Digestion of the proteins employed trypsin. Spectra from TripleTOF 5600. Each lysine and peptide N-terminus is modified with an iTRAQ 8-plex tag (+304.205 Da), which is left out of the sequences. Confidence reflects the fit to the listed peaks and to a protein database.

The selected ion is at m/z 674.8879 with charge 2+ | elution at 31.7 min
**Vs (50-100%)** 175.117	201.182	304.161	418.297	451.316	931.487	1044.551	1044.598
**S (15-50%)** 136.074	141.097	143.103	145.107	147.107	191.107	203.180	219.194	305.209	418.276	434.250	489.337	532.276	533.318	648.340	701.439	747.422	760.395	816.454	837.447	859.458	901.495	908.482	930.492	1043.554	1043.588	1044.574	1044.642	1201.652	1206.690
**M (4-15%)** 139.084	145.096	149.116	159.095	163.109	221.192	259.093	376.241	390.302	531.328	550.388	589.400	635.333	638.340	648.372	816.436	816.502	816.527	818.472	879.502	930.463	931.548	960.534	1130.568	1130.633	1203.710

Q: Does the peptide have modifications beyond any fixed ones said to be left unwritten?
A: The answer is no.

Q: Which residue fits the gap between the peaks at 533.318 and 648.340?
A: Gap: 115.022 | Match: aspartate (D) | Residue mass: 115.027

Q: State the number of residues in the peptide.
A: A total of 10 residues.

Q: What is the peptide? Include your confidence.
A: IDDVAAAITR
Assignment confidence: 0.99

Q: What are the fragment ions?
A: {"931.487": "y9", "418.297": "b1", "175.117": "y1", "701.439": "y7", "816.454": "y8", "533.318": "b2", "747.422": "b4", "648.340": "b3", "390.302": "a1", "531.328": "y5", "818.472": "b5", "960.534": "b7"}

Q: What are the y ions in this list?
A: y1, y5, y7, y8 and y9.

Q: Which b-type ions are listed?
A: b1, b2, b3, b4, b5 and b7.

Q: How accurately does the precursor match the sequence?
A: m/z calculated: 674.8905. Resulting error: -3.9 ppm.